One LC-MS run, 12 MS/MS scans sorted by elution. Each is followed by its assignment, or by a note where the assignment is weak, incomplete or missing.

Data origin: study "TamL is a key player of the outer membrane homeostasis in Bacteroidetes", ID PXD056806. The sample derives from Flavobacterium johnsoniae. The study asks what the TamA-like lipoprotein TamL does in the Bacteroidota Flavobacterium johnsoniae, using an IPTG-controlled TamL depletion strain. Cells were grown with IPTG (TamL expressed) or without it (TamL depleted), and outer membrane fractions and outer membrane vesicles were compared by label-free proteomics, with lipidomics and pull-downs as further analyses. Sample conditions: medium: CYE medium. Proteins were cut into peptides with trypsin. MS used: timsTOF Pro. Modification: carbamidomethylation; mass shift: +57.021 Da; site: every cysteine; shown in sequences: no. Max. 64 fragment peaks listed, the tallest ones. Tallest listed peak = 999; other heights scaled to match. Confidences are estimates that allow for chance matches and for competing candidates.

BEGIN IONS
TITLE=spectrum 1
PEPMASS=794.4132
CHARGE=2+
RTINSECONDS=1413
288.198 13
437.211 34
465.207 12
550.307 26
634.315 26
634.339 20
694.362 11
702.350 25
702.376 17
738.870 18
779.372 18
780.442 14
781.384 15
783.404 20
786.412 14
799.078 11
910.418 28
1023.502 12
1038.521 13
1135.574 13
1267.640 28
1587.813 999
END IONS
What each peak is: 288.20 y2, 694.36 y6, 781.38 y7, 910.42 y8, 1038.52 y9, 702.35 y12++, 437.21 b4, 550.31 b5, 1587.81 prec
Best hit: IAHDIKESGAYDIR, 90%
Mass error: +4.1 ppm
Backbone bonds with an ion: 7 of 13
Source protein: TonB-linked outer membrane protein, SusC/RagA family (SAMN05444388_1266, A0A1M5W982)
Residues whose order the peaks leave open: I1-A2, H3-D4, G9-D12, I13-R14

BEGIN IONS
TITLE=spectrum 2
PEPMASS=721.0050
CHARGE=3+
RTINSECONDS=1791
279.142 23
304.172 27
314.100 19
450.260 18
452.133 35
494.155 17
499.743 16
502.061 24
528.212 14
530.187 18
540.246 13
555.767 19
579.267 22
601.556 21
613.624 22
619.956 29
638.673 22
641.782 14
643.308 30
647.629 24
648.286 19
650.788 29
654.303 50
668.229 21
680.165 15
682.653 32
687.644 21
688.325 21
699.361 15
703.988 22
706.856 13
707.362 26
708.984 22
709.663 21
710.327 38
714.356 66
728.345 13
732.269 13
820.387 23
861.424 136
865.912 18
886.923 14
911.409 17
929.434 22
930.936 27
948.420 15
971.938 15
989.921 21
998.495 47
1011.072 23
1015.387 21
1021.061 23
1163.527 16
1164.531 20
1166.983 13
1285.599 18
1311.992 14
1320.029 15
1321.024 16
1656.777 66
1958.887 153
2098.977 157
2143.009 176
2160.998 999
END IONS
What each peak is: 714.36 y5, 861.42 y6, 998.50 y7, 499.74 y7++, 706.86 y11++, 1656.78 y13, 929.43 y15++, 619.96 y15+++, 1958.89 y16, 948.42 b9, 1163.53 b11, 650.79 b12++, 820.39 y13-NH3++, 732.27 b7-NH3, 641.78 b12-H2O++, 2161.00 prec, 540.25 internal TYFQ, 1164.53 b11 iso1
Best hit: TTTSNEDKASQHFTYFQR, 90%
Mass error: +2.8 ppm
Backbone bonds with an ion: 8 of 17
Source protein: Outermembrane protein (SAMN05444388_10461, A0A1M5M656)
Residues whose order the peaks leave open: S4-N5, E6-D7, K8-A9, S10-Q11, T14-R18

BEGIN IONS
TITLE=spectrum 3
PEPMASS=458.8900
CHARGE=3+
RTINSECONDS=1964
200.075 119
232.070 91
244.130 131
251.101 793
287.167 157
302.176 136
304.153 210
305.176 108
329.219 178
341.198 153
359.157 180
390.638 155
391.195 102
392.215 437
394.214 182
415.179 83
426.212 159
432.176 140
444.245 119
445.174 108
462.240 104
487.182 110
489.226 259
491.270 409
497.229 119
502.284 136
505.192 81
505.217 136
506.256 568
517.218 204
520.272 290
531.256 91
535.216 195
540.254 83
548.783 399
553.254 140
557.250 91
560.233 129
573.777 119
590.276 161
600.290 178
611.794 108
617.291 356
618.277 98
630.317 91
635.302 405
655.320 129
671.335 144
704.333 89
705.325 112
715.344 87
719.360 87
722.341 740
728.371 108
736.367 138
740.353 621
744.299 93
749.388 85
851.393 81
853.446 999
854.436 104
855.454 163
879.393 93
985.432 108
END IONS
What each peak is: 392.22 y4, 506.26 y5, 740.35 y7, 853.45 y8, 491.27 y9++, 548.78 y10++, 630.32 y11++, 635.30 b5, 722.34 b6, 287.17 y3-H2O, 489.23 y5-NH3, 505.19 b4-NH3, 617.29 b5-H2O, 618.28 b5-NH3, 704.33 b6-H2O, 851.39 b7-H2O, 251.10 a2, 244.13 internal DK, 329.22 internal KIS, 444.25 internal DKIS, 520.27 internal YDKI
Best hit: DYDKISFNSTGK, 99%
Mass error: +1.4 ppm
Backbone bonds with an ion: 8 of 11
Source protein: TonB-dependent Receptor Plug Domain (SAMN05444388_10978, A0A1M5S0F2)
Residues whose order the peaks leave open: S9-K12

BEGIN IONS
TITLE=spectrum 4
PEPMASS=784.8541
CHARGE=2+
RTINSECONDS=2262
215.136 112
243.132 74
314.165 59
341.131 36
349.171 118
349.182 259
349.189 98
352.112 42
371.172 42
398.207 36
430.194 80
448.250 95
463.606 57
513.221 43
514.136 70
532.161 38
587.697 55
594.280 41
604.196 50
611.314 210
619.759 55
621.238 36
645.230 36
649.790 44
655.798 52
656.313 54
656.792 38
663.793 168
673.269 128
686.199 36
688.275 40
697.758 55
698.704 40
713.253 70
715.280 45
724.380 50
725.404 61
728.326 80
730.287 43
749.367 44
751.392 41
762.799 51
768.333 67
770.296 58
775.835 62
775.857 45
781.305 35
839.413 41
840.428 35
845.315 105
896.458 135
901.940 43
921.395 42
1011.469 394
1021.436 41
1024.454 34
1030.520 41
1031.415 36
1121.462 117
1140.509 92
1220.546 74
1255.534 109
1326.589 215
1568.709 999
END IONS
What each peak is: 349.18 y3, 448.25 y4, 611.31 y5, 839.41 y7, 896.46 y8, 1011.47 y9, 1140.51 y10, 1255.53 y11, 1326.59 y12, 663.79 y12++, 728.33 y13++, 243.13 b2, 673.27 b6, 730.29 b7, 845.32 b8, 1121.46 b10, 1220.55 b11, 594.28 y5-NH3, 619.76 y11-NH3++, 215.14 a2, 775.86 prec-H2O++, 1568.71 prec
Best hit: IEADEDGDLYVSSR, 80%; LEADEDGDLYVSSR, 15%
Mass alone cannot separate the I and L versions.

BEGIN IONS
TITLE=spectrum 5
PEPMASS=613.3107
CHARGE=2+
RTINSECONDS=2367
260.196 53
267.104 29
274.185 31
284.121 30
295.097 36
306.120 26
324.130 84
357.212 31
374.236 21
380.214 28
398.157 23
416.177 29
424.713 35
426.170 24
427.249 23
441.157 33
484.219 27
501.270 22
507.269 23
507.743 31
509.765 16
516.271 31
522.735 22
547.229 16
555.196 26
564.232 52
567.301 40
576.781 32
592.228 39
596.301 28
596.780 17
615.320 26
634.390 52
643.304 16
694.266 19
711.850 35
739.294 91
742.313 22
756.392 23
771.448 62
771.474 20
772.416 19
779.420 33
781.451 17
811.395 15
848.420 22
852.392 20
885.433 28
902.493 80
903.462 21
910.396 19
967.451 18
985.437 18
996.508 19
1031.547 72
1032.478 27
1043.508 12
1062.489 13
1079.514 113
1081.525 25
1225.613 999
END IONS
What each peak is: 260.20 y2, 374.24 y3, 634.39 y5, 771.45 y6, 902.49 y7, 1031.55 y8, 516.27 y8++, 324.13 b3, 592.23 b5, 739.29 b6, 852.39 b7, 1079.51 b9, 357.21 y3-NH3, 507.27 y8-H2O++, 306.12 b3-H2O, 1062.49 b9-NH3, 564.23 a5, 1225.61 prec, 416.18 internal MHF
Best hit: GHEMHFLNIK, 99%
Mass error: -0.4 ppm
Backbone bonds with an ion: 8 of 9
Residues whose order the peaks leave open: G1-H2

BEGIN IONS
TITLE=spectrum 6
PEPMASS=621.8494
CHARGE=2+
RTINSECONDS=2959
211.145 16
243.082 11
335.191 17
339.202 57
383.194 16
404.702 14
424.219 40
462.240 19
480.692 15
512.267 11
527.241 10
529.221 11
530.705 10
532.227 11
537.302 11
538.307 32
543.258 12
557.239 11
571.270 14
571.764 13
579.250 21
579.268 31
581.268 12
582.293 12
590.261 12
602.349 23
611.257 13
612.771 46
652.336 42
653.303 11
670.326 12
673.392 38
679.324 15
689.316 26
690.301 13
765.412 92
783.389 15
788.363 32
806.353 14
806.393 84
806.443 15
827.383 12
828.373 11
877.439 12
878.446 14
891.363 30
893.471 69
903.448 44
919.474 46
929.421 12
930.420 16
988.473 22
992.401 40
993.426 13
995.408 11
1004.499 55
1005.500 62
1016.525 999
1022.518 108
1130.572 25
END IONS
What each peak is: 335.19 y3, 579.27 y5, 806.39 y7, 919.47 y8, 1016.53 y9, 211.15 internal IP, 339.20 internal PLQ
Best hit: IIPLQVDETSK, 98%
Mass error: -2.0 ppm
Backbone bonds with an ion: 5 of 10
Source protein: Cobalt-zinc-cadmium resistance protein CzcA (SAMN05444388_1253, A0A1M6Y2J2)
Residues whose order the peaks leave open: Q5-V6, D7-E8, T9-K11
Likely also present: SMEQLDLNYK (2+), giving 424.22 y3, 537.30 y4, 765.41 y6, 893.47 y7, 1022.52 y8

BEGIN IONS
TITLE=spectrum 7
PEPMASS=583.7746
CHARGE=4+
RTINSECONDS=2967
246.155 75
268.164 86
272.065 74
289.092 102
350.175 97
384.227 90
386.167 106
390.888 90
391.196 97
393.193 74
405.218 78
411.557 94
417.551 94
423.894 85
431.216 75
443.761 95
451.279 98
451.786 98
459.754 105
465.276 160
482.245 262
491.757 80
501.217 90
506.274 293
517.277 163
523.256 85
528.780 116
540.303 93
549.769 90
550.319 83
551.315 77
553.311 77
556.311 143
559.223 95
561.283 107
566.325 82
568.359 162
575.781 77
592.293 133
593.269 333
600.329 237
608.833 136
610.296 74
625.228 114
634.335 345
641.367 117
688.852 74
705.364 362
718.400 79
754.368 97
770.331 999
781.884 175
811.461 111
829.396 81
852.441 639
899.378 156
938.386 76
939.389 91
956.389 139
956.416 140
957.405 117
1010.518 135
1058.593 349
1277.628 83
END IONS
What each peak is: 482.25 y4, 610.30 y5, 770.33 y6, 899.38 y7, 956.39 y8, 391.20 b3, 465.28 b8++, 1058.59 b9, 608.83 b11++, 688.85 b12++, 781.88 b14++, 593.27 y5-NH3, 938.39 y8-H2O, 556.31 b10-H2O++, 600.33 b11-NH3++, 540.30 internal PTIVE
Best hit: KFDKPTIVEASCGECQFGMK, 90%
Mass error: -0.2 ppm
Backbone bonds with an ion: 9 of 19
Source protein: Glutaminyl-tRNA synthetase (Fjoh_1741, A5FJ48)
Residues whose order the peaks leave open: K1-D3, K4-V8, A10-S11, F17-K20

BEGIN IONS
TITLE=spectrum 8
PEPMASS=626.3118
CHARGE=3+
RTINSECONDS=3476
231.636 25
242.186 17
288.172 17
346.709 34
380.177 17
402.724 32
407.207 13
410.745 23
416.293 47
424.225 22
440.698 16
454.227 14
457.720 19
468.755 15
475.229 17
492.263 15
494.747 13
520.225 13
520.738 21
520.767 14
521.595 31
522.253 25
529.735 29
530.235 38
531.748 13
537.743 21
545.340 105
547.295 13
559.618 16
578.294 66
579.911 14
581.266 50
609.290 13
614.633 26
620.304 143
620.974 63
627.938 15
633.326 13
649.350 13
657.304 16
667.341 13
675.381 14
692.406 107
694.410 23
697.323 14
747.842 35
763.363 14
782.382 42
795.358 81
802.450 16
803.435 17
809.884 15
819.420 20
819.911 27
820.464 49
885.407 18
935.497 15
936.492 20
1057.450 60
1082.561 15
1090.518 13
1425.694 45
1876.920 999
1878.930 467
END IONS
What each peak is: 416.29 y3, 545.34 y4, 692.41 y5, 346.71 y5++, 820.46 y6, 410.75 y6++, 935.50 y7, 1082.56 y8, 1425.69 y11, 578.29 y14+++, 581.27 b6, 795.36 b8, 1057.45 b10, 675.38 y5-NH3, 802.45 y6-H2O, 803.44 y6-NH3, 520.23 b10-H2O++, 620.30 prec-H2O+++, 1876.92 prec
Best hit: GSGLHEVDFDQFEIKR, 99%
Mass error: +1.1 ppm
Backbone bonds with an ion: 9 of 15
Residues whose order the peaks leave open: G1-S2, G3-H5, V7-D8, I14-R16

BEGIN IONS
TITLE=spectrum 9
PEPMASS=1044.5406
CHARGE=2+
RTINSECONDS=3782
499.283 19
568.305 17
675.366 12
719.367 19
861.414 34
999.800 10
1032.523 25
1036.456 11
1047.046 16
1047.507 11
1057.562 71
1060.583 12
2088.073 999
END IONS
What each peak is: 719.37 y7, 1057.56 y11, 499.28 b5, 861.41 b9, 568.31 b6-H2O, 2088.07 prec
Best hit: GKVVDSSGMGIPGAIIASSDAR, 60%

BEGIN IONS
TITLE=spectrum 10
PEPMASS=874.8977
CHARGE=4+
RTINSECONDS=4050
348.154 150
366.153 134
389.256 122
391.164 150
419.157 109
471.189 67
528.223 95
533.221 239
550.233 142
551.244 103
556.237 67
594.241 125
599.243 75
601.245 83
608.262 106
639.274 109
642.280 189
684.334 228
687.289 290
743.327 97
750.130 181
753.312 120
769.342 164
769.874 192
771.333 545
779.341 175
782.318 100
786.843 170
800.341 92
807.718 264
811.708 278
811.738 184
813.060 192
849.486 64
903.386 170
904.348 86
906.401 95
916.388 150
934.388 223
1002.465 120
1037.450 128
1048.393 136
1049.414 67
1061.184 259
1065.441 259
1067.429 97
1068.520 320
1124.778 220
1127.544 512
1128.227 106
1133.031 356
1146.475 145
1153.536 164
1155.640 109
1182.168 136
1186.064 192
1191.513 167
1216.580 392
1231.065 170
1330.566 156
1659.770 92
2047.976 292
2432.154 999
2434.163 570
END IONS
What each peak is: 389.26 y3, 2047.98 y18, 2432.15 y22, 1216.58 y22++, 551.24 b5, 608.26 b6, 771.33 b7, 934.39 b8, 1065.44 b9, 753.31 b7-H2O, 916.39 b8-H2O, 1048.39 b9-NH3, 906.40 a8, 601.25 internal PAESTD
Best hit: TNYTAGYYMPAESTDFNAVEQHGFANIDNKK, 60%

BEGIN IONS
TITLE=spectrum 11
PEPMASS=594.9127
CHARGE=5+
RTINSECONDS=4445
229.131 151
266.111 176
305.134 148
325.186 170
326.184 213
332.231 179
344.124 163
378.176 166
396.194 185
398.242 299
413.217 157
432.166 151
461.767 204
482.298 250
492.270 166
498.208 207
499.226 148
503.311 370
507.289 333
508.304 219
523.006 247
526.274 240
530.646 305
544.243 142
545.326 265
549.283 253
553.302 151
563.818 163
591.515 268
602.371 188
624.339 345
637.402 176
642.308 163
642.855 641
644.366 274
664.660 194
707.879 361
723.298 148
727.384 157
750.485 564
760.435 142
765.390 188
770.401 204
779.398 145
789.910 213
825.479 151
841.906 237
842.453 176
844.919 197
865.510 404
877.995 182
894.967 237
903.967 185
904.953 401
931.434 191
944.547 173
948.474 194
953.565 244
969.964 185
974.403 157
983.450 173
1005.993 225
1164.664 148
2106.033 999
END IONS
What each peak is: 332.23 y3, 642.86 y11++, 526.27 y13+++, 903.97 y15++, 2106.03 y18, 637.40 b6, 750.49 b7, 865.51 b8, 779.40 b14++, 844.92 y14-NH3++, 944.55 b9-H2O, 508.30 b10-H2O++, 624.34 b12-H2O++, 770.40 b14-H2O++, 591.52 prec-NH3^5, 325.19 internal PLN
Best hit: LKAPLNLDPAMTEYEFANHIQELGKK, 90%
Mass error: -1.7 ppm
Backbone bonds with an ion: 8 of 25
Source protein: Glycine dehydrogenase (decarboxylating) (gcvP, A5FMT0)
Residues whose order the peaks leave open: L1-N6, P9-M11, T12-E13, F16-L23, G24-K26

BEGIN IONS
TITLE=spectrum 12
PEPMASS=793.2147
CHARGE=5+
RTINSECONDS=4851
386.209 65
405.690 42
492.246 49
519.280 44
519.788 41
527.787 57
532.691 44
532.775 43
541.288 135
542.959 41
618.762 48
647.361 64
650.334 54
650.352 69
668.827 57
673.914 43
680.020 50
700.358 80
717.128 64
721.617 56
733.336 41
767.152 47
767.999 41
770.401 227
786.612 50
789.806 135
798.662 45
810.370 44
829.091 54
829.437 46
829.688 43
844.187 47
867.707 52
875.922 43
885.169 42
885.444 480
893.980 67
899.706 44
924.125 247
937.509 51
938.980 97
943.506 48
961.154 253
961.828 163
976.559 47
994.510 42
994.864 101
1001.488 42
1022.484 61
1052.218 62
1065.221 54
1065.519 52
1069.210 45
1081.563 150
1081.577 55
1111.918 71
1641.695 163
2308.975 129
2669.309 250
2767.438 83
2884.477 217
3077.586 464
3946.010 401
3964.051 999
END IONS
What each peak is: 650.35 y6, 810.37 y7, 405.69 y7++, 1641.70 y14, 2669.31 y23, 961.15 y25+++, 3077.59 y27, 1111.92 y30+++, 700.36 b7, 885.44 b9, 1081.56 b11, 789.81 prec-NH3^5
Best hit: LPTGPYAANPVIVNALDKLFILHADHEQNCSTSTVR, 60%